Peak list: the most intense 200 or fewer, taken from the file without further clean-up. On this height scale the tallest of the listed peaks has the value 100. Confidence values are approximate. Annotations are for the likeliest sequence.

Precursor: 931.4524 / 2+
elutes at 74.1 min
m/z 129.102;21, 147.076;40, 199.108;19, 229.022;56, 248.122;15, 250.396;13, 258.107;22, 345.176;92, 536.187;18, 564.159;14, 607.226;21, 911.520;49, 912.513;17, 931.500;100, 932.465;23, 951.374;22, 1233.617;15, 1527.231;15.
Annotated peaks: y1 +Q = 147.076, y2 +T = 248.122, y3 +P = 345.176, y8 = 951.374, b8 = 911.520, internal PT = 199.108
Top candidate: KDLLVENVPYC(cam)DAPTQ [90%]
Modifications: carbamidomethylation on C11 | Intensity explained: 42% | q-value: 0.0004 | From protein: Complex III assembly factor LYRM7 (LYRM7, Q5U5X0) | Location: 87-102 | Taxon: Homo sapiens

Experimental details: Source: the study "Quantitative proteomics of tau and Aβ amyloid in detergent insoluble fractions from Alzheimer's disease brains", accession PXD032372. Material from Homo sapiens was analysed. Digestion was done with Lys-N. These are HCD spectra acquired on Orbitrap Eclipse.